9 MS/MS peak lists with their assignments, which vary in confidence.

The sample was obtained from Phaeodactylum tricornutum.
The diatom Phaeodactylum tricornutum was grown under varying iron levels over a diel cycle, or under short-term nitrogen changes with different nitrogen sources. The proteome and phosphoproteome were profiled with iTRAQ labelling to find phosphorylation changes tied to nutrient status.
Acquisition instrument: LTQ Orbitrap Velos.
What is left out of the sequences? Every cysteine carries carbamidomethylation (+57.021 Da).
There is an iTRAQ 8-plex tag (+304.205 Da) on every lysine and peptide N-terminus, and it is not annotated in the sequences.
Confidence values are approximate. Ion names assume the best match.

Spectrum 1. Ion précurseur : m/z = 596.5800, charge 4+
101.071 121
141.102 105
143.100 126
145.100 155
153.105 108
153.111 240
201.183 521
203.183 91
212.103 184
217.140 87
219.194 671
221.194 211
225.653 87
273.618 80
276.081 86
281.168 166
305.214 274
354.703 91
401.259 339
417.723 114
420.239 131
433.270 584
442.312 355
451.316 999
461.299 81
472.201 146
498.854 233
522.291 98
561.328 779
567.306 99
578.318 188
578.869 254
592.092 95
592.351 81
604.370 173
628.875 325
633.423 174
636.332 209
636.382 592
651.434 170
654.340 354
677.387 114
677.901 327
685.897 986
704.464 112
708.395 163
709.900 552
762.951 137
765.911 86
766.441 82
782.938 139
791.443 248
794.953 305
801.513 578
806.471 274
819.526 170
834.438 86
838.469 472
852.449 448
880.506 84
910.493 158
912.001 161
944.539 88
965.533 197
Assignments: y1 +K (451.316); y2(2+) +K (442.312); y3(2+) +L (498.854); y4(2+) +C (578.869); y5(2+) +D (636.382); y6(2+) +M(+15.99) (709.900); y7(2+) +L (766.441); y8(2+) +G (794.953); y9(2+) +S (838.469); y10(2+) +F (912.001); b1 +Q (433.270); b2 +Q (561.328); b3 +F (708.395); b5 +SG (852.449); b6 +L (965.533); y6-CH4SO(2+) (677.901); y8-CH4SO(2+) (762.951); y9-CH4SO(2+) (806.471); b5-H2O (834.438); imm(Q) (101.071); whole tag (305.214)
Peptide candidates:
  QQFSGLM(+15.99)DCLKK (prob. 99%)
Molecular formula: C83[13C]21H175N26[15N]3O29S2 | Monoisotopic mass: 2382.3168 Da | Bond coverage: 11 of 11

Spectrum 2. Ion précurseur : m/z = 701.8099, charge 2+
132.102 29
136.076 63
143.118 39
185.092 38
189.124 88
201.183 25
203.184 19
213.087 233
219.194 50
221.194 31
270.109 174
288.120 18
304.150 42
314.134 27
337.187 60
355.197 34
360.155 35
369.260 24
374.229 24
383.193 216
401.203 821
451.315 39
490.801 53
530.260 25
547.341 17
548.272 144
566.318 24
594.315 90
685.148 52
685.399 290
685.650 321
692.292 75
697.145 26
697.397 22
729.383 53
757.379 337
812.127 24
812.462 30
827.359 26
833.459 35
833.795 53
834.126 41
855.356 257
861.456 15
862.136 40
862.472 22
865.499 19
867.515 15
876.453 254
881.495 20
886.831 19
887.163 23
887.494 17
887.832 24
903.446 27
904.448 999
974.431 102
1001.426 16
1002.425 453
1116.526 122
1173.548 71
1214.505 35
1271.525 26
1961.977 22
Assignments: y1 +I (132.102); y2 +G (189.124); y3 +D (304.150); y4 +P (401.203); y5 +F (548.272); b3 +S(+79.97)GY (692.292); b4 +Y (855.356); b5 +F (1002.425); b7 +PD (1214.505); b8 +G (1271.525); y4-H2O (383.193); y5-H2O (530.260); b3-H3PO4 (594.315); b4-H3PO4 (757.379); b5-H3PO4 (904.448); b7-H3PO4 (1116.526); b8-H3PO4 (1173.548); a4 (827.359); a5 (974.431); internal PD-CO (185.092); internal PD (213.087); internal PDG (270.109); internal FPD (360.155); imm(Y) (136.076)
Peptide candidates:
  S(+79.97)GYYFPDGI (prob. 99%)
Molecular formula: C56[13C]7H88N12[15N]O21P | Monoisotopic mass: 1401.6161 Da | Bond coverage: 6 of 8

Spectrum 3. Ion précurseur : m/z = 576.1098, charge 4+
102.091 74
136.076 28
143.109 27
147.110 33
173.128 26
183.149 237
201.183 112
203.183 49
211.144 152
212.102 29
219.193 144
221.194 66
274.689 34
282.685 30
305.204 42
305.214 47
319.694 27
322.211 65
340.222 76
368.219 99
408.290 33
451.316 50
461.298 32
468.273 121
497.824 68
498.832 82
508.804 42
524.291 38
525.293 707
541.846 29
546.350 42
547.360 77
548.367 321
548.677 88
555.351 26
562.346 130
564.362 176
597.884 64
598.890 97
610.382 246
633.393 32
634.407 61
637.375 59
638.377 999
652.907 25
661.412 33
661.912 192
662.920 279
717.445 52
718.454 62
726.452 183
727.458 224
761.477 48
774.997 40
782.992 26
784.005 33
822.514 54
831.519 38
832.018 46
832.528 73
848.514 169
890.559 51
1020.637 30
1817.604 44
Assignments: y1 +K (451.316); y2 +P(+15.99) (564.362); y2(2+) (282.685); y3(2+) +K (498.832); y4(2+) +V (548.367); y5(2+) +T (598.890); y6(2+) +A (634.407); y7(2+) +G (662.920); y10(2+) +P(+15.99)LL (832.528); y10(3+) (555.351); b1 +Y (468.273); b2 +G (525.293); b3 +I (638.377); y2-H2O (546.350); a3 (610.382); internal IP(+15.99)L (340.222); imm(Y) (136.076); whole tag (305.214)
Peptide candidates:
  YGIP(+15.99)LLGATVKP(+15.99)K (prob. 99%)
Molecular formula: C86[13C]21H181N24[15N]3O27 | Monoisotopic mass: 2300.4236 Da | Bond coverage: 10 of 12

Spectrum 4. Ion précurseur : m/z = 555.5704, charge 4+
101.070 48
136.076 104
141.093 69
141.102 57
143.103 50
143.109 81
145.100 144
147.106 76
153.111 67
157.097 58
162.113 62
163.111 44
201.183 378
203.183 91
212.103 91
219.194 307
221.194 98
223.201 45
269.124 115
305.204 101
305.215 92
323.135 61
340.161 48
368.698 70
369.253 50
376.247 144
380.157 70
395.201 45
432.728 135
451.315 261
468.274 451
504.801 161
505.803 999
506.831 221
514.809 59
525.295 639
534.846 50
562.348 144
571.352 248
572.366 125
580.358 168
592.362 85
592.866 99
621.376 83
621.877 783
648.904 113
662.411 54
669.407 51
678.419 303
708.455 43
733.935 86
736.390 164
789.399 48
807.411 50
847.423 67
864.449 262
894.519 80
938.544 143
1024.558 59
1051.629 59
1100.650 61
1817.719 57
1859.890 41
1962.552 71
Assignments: y1 +K (451.315); y2 +E (580.358); y3(2+) +K (506.831); y4(2+) +E (571.352); y5(2+) +T (621.877); y6(2+) +L (678.419); b1 +Y (468.274); b2 +G (525.295); b4 +PN (736.390); b5 +Q (864.449); y2-H2O (562.348); y6-H2O(2+) (669.407); y7-NH3(2+) (733.935); b5-NH3 (847.423); internal PN (212.103); internal GPN (269.124); internal PNQ (340.161); imm(Q) (101.070); imm(Y) (136.076); whole tag (305.215)
Peptide candidates:
  YGPNQLTEKEK (prob. 99%)
Molecular formula: C78[13C]21H163N24[15N]3O29 | Monoisotopic mass: 2218.2726 Da | Bond coverage: 9 of 10

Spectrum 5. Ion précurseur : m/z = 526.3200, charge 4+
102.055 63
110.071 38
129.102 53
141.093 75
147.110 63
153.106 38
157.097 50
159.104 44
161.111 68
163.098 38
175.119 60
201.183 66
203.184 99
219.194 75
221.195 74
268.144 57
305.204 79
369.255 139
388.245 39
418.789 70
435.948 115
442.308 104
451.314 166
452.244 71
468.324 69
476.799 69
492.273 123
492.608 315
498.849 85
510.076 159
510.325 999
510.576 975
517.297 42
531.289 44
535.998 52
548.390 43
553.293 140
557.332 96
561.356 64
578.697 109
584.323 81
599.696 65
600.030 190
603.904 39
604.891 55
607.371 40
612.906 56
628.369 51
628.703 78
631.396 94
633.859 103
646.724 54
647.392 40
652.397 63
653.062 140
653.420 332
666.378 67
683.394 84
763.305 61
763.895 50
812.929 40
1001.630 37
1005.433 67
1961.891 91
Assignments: none
Peptide candidates: unknown

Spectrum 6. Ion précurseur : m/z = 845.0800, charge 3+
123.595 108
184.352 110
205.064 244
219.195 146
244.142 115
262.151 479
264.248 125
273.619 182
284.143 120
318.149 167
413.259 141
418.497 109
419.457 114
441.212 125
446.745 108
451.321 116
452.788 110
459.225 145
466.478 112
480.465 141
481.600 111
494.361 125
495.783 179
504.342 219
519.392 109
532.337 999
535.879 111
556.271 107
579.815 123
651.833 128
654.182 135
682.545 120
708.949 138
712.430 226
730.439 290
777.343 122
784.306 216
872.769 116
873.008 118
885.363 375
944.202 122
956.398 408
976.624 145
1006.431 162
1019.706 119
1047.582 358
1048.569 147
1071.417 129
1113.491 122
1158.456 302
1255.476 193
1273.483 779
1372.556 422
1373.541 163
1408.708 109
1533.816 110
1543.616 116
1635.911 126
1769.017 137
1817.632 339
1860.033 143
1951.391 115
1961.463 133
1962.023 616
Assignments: y2 +SR (262.151); y6 (784.306); y7 +T (885.363); y8 +A (956.398); y9 +D (1071.417); y10 +S (1158.456); y11 +D (1273.483); y12 +V (1372.556); b3 +GGI (532.337); b5 +PT (730.439); b8 +IM(+15.99)G (1047.582); y2-H2O (244.142); y11-H2O (1255.476); b5-H2O (712.430); a3 (504.342); internal M(+15.99)G (205.064); internal IM(+15.99)G (318.149); internal PTIM(+15.99) (459.225); b8 isotope (1048.569); y12 isotope (1373.541)
Peptide candidates:
  GGIPTIM(+15.99)GLVDSDATYDEDSR as its M+1 isotope (prob. 99%)
Molecular formula: C99[13C]7H170N27[15N]O41S | Monoisotopic mass: 2531.2004 Da | Bond coverage: 11 of 20

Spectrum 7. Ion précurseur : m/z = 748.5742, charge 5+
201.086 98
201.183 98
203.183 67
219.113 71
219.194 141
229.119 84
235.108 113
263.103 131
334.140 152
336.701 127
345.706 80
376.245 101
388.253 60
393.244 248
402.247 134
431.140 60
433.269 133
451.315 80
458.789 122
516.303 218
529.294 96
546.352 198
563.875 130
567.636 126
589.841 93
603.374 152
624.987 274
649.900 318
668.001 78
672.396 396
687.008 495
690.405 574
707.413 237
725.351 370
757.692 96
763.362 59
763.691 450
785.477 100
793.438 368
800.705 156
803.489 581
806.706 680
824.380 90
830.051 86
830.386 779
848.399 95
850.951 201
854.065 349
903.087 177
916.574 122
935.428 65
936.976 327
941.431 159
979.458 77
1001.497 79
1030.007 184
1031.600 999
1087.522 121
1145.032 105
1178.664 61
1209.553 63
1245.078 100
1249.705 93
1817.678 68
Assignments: y1 +K (451.315); y4(2+) +RSK (563.875); y6(2+) +GD (649.900); y7(2+) +D (707.413); y9(2+) +GD (793.438); y9(3+) (529.294); y10(2+) +D (850.951); y10(3+) (567.636); y12(2+) +GD (936.976); y12(3+) (624.987); y13(2+) +E (1001.497); y13(3+) (668.001); y14(2+) +G (1030.007); y14(3+) (687.008); y15(2+) +D (1087.522); y15(3+) (725.351); y16(2+) +D (1145.032); y16(3+) (763.691); y17(2+) +E (1209.553); y17(3+) (806.706); y18(2+) +A (1245.078); y18(3+) (830.386); y19(3+) +A (854.065); y20(3+) +F (903.087); y21(3+) +D (941.431); b1 +A (376.245); b2 +G (433.269); b3 +I (546.352); b4 +G (603.374); b5 +S (690.405); b6 +I (803.489); b7 +L (916.574); b8 +D (1031.600); b9 +F (1178.664); b10 +A (1249.705); b5-H2O (672.396); b6-H2O (785.477); internal AE (201.086); internal FA (219.113); internal LD (229.119); internal DF-CO (235.108); internal DF (263.103); internal DFA (334.140); internal AEDD (431.140)
Peptide candidates:
  AGIGSILDFAAEDDGEGDDGDDGDRSKK as its M+1 isotope (prob. 99%)
Molecular formula: C135[13C]21H249N42[15N]3O60 | Monoisotopic mass: 3736.8432 Da | Bond coverage: 22 of 27

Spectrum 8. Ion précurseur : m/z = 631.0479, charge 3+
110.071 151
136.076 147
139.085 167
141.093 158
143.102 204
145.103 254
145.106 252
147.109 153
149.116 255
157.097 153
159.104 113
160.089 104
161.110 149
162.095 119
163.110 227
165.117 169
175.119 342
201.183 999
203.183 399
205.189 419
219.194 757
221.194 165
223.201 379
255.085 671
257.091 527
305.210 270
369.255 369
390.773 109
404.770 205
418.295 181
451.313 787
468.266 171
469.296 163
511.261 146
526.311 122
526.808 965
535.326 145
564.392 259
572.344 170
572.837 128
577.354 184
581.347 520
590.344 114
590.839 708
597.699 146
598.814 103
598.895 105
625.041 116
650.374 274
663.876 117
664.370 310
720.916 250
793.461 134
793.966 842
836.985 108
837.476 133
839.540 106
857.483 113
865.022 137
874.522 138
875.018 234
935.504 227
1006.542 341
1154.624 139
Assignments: y1 +K (451.313); y2 +L (564.392); y7 (1154.624); b1(2+) +K (369.255); b2(2+) +A (404.770); b3(2+) +E (469.296); b4(2+) +D (526.808); b5(2+) +Q (590.839); b6(2+) +F (664.370); b7(2+) +L (720.916); precursor-H2O(3+) (625.041); whole tag (305.210)
Peptide candidates:
  KAEDQFLK (prob. 99%)
Molecular formula: C65[13C]21H143N20[15N]3O23 | Monoisotopic mass: 1890.1343 Da | Bond coverage: 7 of 7

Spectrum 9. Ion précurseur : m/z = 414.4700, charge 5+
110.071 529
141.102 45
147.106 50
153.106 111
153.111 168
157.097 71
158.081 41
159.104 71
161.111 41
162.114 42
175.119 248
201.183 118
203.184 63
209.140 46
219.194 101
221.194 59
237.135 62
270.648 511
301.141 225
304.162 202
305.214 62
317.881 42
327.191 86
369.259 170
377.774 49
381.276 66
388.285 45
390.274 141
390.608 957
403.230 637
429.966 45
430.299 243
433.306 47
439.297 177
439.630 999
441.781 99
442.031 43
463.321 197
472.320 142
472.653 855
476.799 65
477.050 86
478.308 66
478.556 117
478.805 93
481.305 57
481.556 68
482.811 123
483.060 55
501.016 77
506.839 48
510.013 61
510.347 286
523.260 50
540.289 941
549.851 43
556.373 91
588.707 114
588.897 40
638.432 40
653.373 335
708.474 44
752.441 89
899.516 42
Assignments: y1 +R (175.119); y2 +E (304.162); y3 +V (403.230); y4 +H (540.289); y4(2+) (270.648); y5 +I (653.373); y5(2+) (327.191); y6 +V (752.441); y7 +F (899.516); b1(2+) +K (369.259); b2(3+) +K (390.608); b3(3+) +F (439.630); b4(2+) +V (708.474); b4(3+) (472.653); b5(3+) +I (510.347); y4-NH3 (523.260); internal HV-CO (209.140); internal HV (237.135); imm(H) (110.071); whole tag (305.214)
Peptide candidates:
  KKFVIHVER (prob. 99%)
Molecular formula: C75[13C]21H162N25[15N]3O21 | Monoisotopic mass: 2067.3085 Da | Bond coverage: 8 of 8